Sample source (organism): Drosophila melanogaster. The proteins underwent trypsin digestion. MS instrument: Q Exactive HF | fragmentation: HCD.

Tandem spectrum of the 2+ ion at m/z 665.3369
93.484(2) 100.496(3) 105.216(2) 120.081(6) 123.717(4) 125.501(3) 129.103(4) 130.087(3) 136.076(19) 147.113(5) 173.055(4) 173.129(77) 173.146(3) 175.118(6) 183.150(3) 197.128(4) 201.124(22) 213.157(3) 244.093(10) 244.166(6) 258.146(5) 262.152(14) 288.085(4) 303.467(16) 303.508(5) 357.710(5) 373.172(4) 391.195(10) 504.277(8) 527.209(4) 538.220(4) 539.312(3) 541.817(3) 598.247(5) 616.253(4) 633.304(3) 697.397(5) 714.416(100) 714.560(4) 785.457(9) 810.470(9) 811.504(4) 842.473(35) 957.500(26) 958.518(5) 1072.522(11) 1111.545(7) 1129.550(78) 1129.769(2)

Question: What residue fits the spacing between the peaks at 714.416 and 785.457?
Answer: With a residue mass of 71.037, alanine (A) matches the gap of 71.041.

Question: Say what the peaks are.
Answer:
y1 +R 175.118
y2 +S 262.152
y3 +E 391.195
y4 +L 504.277
y6 +PL 714.416
y6^2 357.710
y7 +A 785.457
y8 +G 842.473
y9 +D 957.500
y10 +D 1072.522
y11 +G 1129.550
b2 +SL 201.124
b3 +G 258.146
b4 +D 373.172
b7 +DGA 616.253
y6-17 697.397
y11-18 1111.545
b6-18 527.209
b7-18 598.247
a2 173.129
internal GD 173.055
internal DGA 244.093
internal GDD 288.085

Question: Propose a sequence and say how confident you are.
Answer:
- SLGDDGAPLLESR (prob. 99%)

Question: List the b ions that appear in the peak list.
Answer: b2, b3, b4 and b7.

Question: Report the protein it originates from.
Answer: Gelsolin (Gel, Q07171), residues 665 to 677.